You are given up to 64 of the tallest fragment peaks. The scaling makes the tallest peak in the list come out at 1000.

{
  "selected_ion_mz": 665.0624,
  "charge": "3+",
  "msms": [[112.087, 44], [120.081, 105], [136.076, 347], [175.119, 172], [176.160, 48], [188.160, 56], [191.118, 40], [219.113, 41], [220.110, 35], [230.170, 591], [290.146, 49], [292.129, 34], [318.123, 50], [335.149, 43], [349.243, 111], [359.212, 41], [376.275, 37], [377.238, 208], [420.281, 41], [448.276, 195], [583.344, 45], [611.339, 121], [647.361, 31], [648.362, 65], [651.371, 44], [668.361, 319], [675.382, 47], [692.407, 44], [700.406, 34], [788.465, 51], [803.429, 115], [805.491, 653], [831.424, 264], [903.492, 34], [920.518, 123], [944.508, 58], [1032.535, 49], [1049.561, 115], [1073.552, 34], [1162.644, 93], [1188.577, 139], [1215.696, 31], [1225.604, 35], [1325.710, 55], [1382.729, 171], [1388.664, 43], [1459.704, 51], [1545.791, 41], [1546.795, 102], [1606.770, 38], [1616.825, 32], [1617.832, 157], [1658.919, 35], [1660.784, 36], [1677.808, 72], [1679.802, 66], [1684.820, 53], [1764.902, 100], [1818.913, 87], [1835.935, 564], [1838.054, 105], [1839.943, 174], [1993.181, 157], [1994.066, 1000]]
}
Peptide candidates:
1) [TMT6plex]-ELIDK[TMT6plex]IC[Carbamidomethyl]WTK[TMT6plex] (high, 90%)
Modifications: a TMT 6/10/11-plex tag on the N-terminus, a TMT 6/10/11-plex tag on K5, carbamidomethylation on C7 and a TMT 6/10/11-plex tag on K10 | Formula: C83[13C]12H156N17[15N]3O23S | Calculated mass: 1992.1687 Da | Intensity explained: 11% | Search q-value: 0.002 | Protein's organism: Homo sapiens | Residues the ladder does not order: L2-D4, K5-T9
Identified fragments:
230.170	tag ion
359.212	b_1
376.275	y_1
700.406	b_4
1993.181	precursor

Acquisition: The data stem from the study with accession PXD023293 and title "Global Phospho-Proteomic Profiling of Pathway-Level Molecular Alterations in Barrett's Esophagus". Organism: Homo sapiens. Experimental condition: material: esophageal biopsy; multiplexed: Barrett's esophagus, paired adjacent normal and non-Barrett's control biopsies. The enzyme used for digestion was trypsin. The instrument in this experiment was Q Exactive HF-X. These are deconvoluted peaks, so an ion of higher charge, the precursor included, can appear at its 1+ m/z.